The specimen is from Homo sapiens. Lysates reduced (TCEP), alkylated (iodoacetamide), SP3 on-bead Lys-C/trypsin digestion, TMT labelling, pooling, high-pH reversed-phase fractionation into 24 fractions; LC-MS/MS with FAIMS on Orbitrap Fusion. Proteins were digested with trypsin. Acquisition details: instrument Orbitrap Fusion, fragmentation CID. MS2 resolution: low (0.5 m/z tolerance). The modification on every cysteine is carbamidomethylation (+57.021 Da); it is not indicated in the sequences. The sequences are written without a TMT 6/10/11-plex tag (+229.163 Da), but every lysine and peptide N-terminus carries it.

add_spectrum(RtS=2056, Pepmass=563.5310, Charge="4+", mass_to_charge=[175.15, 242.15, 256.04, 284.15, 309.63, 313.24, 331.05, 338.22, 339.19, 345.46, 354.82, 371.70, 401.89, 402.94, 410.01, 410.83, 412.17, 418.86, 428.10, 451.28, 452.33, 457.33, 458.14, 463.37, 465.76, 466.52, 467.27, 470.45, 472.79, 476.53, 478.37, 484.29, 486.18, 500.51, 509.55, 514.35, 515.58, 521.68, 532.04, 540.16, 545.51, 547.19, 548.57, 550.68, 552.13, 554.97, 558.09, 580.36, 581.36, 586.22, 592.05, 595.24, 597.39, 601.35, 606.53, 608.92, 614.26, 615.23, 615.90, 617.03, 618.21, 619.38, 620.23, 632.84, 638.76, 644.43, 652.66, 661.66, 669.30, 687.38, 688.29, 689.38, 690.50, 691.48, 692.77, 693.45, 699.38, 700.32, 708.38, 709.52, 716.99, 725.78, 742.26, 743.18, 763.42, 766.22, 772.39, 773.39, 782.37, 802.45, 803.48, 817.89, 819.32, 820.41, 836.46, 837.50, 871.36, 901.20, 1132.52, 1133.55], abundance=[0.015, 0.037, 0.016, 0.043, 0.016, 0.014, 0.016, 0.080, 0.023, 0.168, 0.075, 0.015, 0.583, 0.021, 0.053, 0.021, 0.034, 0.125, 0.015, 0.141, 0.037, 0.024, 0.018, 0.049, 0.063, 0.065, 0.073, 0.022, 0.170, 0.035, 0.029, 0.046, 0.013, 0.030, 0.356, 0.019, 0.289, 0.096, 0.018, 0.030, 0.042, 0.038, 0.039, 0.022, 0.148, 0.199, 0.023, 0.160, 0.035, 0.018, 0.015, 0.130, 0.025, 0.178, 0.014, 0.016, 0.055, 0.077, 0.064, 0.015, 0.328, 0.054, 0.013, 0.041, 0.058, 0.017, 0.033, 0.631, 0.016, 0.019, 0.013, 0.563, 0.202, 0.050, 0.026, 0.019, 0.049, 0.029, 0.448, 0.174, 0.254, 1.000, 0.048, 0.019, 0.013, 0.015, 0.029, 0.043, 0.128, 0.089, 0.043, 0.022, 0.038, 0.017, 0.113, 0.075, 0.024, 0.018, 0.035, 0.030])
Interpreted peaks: y2 338.22 | b6^2+ 401.89 | y6^2+ 418.86 | y3 451.28 | y3 13C 452.33 | b8^2+ 509.55 | y4 580.36 | y4 13C 581.36 | b4-17 601.35 | y9^2+ or b4 618.21 | y10^2+ 661.66 | b5 689.38 | b5 13C 690.50 | y5 708.38 | y5 13C 709.52 | y11^2+ 725.78 | b12^2+ 772.39 | y12^2+ 782.37 | b6 802.45 | b6 13C 803.48 | y6 836.46 | y6 13C 837.50 | b9 1132.52 | b9 13C 1133.55
Likeliest peptide: EGMAALQSDPWQQELYR
Match probability: 99%
Lower-ranked matches: -
PTMs: only the fixed ones; Backbone bonds with an ion: 10 of 16; Measured neutral mass: 2250.095 Da